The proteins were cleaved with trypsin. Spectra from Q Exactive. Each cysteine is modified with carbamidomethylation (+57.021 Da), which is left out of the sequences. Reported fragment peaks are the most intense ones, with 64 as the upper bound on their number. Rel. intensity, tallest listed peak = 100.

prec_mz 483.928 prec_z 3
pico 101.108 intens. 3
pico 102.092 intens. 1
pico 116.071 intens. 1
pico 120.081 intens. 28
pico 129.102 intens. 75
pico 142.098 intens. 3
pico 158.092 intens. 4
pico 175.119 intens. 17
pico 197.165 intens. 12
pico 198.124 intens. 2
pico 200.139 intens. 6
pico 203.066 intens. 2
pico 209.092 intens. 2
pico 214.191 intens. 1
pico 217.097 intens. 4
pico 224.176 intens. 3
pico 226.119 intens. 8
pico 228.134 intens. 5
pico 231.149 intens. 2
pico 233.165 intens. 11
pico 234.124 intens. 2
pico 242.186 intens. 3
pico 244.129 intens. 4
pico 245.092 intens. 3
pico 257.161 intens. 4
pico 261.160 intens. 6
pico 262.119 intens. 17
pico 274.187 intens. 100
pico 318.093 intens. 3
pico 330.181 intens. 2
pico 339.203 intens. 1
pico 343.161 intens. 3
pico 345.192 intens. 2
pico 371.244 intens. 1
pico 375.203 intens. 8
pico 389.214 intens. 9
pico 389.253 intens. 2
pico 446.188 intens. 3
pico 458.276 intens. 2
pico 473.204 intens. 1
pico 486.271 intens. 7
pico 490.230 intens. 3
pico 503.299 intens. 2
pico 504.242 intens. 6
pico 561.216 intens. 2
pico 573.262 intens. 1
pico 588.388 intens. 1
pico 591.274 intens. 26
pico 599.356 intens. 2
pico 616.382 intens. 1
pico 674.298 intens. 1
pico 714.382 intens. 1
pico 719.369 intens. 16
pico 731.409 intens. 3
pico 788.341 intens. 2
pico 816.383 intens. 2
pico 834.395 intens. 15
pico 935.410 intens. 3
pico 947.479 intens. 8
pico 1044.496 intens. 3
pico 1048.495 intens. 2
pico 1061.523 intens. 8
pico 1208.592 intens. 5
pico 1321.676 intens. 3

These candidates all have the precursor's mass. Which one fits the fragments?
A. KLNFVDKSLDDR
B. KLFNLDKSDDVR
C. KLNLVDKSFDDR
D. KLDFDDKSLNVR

Candidate B.

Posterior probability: 99%
What each peak is:
ion	m/z
y1 +R	175.119
y2 +V	274.187
y3 +D	389.214
y4 +D	504.242
y5 +S	591.274
y6 +K	719.369
y7 +D	834.395
y8 +L	947.479
y9 +N	1061.523
y10 +F	1208.592
y11 +L	1321.676
b2 +KL	242.186
b3 +F	389.253
b4 +N	503.299
b5 +L	616.382
b6 +D	731.409
y1-17	158.092
y2-17	257.161
y5-18	573.262
y7-18	816.383
y9-17	1044.496
b2-18	224.176
b3-18	371.244
b4-17	486.271
b5-17	599.356
b6-17	714.382
a1	101.108
a2	214.191
a5	588.388
internal NL-28	200.139
internal SD	203.066
internal NL	228.134
internal LF-28	233.165
internal FN-28	234.124
internal DK	244.129
internal LF	261.160
internal FN	262.119
internal SDD	318.093
internal NLD	343.161
internal LFN	375.203
internal DKSD	446.188
internal FNLD	490.230
Imm-F	120.081